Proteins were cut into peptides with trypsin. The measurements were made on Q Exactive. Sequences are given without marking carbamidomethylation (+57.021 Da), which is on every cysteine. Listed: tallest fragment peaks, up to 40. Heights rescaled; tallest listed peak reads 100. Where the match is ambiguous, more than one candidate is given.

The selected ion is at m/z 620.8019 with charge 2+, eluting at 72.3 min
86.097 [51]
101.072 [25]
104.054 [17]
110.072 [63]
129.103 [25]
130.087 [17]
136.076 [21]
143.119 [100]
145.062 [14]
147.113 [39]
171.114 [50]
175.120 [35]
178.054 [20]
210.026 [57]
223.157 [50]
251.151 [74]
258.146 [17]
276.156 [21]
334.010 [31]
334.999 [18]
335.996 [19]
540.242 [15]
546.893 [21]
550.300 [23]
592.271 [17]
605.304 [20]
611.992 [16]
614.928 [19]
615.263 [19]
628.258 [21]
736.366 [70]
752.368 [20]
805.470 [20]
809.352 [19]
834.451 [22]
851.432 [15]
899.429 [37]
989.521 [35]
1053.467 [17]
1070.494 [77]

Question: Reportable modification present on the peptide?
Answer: No, nothing to report.

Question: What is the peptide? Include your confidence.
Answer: {"AVGNYGEVFER": "confident"}

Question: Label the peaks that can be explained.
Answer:
| m/z | ion |
|---|---|
| 143.119 | a2 |
| 1070.494 | y9 |
| 736.366 | y6 |
| 171.114 | b2 |
| 899.429 | y7 |
| 175.120 | y1 |
| 550.300 | y4 |
| 136.076 | imm Y |
| 1053.467 | y9-NH3 |

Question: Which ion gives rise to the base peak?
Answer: The ion a2 accounts for m/z 143.119: the first 2 residues (AV), charge 1+, minus CO.

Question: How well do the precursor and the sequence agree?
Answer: Referenced to the computed m/z of 620.8015, the error is +0.7 ppm.

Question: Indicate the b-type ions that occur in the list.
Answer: b2.

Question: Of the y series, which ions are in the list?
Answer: y1, y4, y6, y7 and y9.